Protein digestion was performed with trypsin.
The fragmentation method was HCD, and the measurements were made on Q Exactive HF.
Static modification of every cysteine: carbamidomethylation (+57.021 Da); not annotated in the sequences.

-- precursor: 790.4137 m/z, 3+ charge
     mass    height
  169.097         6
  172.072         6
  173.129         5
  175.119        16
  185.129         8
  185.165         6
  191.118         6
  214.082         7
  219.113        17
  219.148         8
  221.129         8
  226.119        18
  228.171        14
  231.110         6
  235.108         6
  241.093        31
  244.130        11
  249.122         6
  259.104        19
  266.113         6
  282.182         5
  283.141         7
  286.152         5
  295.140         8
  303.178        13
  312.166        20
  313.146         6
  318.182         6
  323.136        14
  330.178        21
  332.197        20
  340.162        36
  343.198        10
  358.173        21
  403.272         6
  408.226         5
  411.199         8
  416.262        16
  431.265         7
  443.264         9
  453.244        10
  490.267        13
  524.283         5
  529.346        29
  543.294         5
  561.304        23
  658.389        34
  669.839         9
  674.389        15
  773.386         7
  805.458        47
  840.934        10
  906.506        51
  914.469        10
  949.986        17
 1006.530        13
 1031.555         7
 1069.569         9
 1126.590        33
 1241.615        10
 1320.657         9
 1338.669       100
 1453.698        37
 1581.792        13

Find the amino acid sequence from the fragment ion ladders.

The uncharged mass of the precursor at m/z 790.4137 (3+) is 2368.219 Da.

With water plus a proton (19.018) as the starting point, the y ladder from the C-terminus reads:
y1 175.119: +156.101 = R
y2 303.178: +128.059 = Q
y3 416.262: +113.084 = L/I
y4 529.346: +113.084 = L/I
y5 658.389: +129.043 = E
y6 805.458: +147.069 = F
y7 906.506: +101.048 = T
y8 1069.569: +163.063 = Y
y9 1126.590: +57.021 = G
y10 1241.615: +115.025 = D
y11 1338.669: +97.054 = P
y12 1453.698: +115.029 = D
y13 1581.792: +128.094 = K
From the end of the y ladder to the whole peptide (MH+): 787.43 = a gap, not read here

b series from the N-terminal end, starting value H+ (1.007):
b? 172.072: +171.065 = possibly G + N
b? 259.104: +87.032 = S
b? 358.173: +99.069 = V
b? 1031.555: +673.382 = a gap, not read here

From b 358.173, y 1581.792 and the neutral mass: 430.27 = a gap, not read here

These singly charged ions give only part of the sequence: {171.065}SV{430.27}KDPDGYTFELLQR. Read L as L or I.

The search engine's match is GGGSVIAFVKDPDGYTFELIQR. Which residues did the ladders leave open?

171.065 Da is GGG, whose residues add up to 171.064.
430.27 Da is IAFV, whose residues add up to 430.258.
Its calculated mass is 2368.206 Da, and the precursor gives 2368.219.

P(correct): 99%
Fragment ions:
172.072	b3
175.119	y1
185.129	IA internal
191.118	AF-CO internal
219.113	AF internal
221.129	TF-CO internal
228.171	VK internal
231.110	a4
241.093	b4-H2O
244.130	KD internal
249.122	TF internal
259.104	b4
286.152	y2-NH3
303.178	y2
318.182	AFV internal
330.178	a5
332.197	IAF internal
340.162	b5-H2O
343.198	VKD internal
358.173	b5
416.262	y3
431.265	VIAF internal
453.244	b6-H2O
490.267	FVKD internal
524.283	b7-H2O
529.346	y4
658.389	y5
669.839	y11++
805.458	y6
840.934	y14++
906.506	y7
914.469	y15++
949.986	y16++
1006.530	y17++
1031.555	b11
1069.569	y8
1126.590	y9
1241.615	y10
1320.657	y11-H2O
1338.669	y11
1453.698	y12
1581.792	y13